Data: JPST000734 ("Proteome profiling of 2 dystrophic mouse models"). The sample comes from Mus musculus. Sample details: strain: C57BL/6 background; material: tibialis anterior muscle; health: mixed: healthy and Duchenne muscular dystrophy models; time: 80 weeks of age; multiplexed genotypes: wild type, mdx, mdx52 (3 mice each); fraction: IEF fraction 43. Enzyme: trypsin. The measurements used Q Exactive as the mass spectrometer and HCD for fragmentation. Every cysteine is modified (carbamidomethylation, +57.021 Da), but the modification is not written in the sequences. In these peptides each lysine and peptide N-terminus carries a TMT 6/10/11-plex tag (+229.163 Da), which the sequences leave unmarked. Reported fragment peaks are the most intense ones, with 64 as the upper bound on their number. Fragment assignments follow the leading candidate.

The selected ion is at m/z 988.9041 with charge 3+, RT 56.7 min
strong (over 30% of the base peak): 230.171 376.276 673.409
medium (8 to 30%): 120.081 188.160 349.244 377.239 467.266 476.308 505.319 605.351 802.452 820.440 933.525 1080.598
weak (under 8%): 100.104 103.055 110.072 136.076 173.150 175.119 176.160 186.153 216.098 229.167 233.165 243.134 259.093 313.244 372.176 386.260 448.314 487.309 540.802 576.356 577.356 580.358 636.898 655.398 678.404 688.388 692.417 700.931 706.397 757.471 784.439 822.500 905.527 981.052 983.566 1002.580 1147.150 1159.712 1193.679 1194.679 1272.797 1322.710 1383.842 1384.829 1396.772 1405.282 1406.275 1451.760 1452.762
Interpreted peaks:
376.28 y1
505.32 y2
576.36 y3
673.41 y4
802.45 y5
1159.71 y6
580.36 y6++
1272.80 y7
636.90 y7++
700.93 y8++
757.47 y9++
377.24 b1
476.31 b2
605.35 b3
706.40 b4
820.44 b5
933.53 b6
1080.60 b7
1193.68 b8
1322.71 b9
1451.76 b10
487.31 y2-H2O
655.40 y4-H2O
784.44 y5-H2O
692.42 y8-NH3++
688.39 b4-H2O
349.24 a1
448.31 a2
577.36 a3
678.40 a4
905.53 a6
216.10 TN internal
243.13 LE internal
259.09 EE internal
372.18 LEE internal
120.08 F immonium
230.17 whole tag
1452.76 b10 13C
Sequence: FVETNLFLEEIQIKEPAEK (99%)
Mods: only the fixed ones | Elemental formula: C129[13C]12H225N26[15N]3O39 | Monoisotopic mass: 2963.6828 Da | Error: +2.6 ppm | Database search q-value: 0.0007 | Protein: N-terminal kinase-like protein (Scyl1, Q9EQC5) | Organism: Mus musculus | Neutral mass: 2963.690 Da